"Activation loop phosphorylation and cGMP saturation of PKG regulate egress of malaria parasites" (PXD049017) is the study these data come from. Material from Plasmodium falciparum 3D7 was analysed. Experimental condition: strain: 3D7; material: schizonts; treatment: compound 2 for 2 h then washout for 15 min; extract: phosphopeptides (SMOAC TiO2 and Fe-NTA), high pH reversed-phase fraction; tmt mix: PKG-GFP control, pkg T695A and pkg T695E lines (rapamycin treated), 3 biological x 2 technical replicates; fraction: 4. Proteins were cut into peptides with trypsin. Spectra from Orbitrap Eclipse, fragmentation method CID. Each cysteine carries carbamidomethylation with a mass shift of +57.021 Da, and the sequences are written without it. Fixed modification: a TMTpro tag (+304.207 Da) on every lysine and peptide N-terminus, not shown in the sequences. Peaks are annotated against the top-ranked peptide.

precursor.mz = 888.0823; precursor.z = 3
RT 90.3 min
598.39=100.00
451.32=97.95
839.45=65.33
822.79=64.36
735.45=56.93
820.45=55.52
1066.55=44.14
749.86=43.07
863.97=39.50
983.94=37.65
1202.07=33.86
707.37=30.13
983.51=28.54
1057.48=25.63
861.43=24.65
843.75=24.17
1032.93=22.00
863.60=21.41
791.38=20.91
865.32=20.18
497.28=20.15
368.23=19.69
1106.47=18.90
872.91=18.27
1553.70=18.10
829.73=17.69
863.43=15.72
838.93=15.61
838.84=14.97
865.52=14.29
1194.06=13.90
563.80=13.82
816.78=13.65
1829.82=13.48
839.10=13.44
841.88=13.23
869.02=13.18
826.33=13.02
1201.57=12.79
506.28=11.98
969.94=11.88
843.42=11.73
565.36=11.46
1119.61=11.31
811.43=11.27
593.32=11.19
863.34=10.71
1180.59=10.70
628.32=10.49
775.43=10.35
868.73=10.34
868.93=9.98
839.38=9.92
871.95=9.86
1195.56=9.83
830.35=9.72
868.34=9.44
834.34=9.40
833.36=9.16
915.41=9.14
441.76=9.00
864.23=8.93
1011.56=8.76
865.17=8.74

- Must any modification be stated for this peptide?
  Yes. Reportable: phosphorylation on T7.

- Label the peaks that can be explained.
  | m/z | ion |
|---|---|
| 368.23 | y3(2+) |
| 441.76 | y4(2+) |
| 451.32 | y1 |
| 497.28 | y5-H2O(2+) |
| 506.28 | y5(2+) |
| 563.80 | y6(2+) |
| 593.32 | b3 |
| 598.39 | y2 |
| 628.32 | y7(2+) |
| 707.37 | b4 |
| 735.45 | y3 |
| 749.86 | y9(2+) |
| 791.38 | y10-H3PO4(2+) |
| 820.45 | b5 |
| 872.91 | y11-H3PO4(2+) |
| 983.51 | b6 |
| 983.94 | b14-H3PO4(2+) |
| 1011.56 | y5 |
| 1032.93 | b14(2+) |
| 1057.48 | b15-H3PO4(2+) |
| 1066.55 | b7-H3PO4 |
| 1106.47 | b15(2+) |
| 1180.59 | b8-H3PO4 |
| 1553.70 | b11-H3PO4 |
| 1829.82 | b13-H3PO4 |

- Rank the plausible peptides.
  SSNNIYT(ph)NEEDEFHFK
Assignment confidence: 99%

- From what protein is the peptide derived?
  Novel putative transporter 1, putative (PF3D7_0104800, Q8I291), residues 261 to 276.

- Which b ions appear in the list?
  b3, b4, b5, b6, b14 and b15.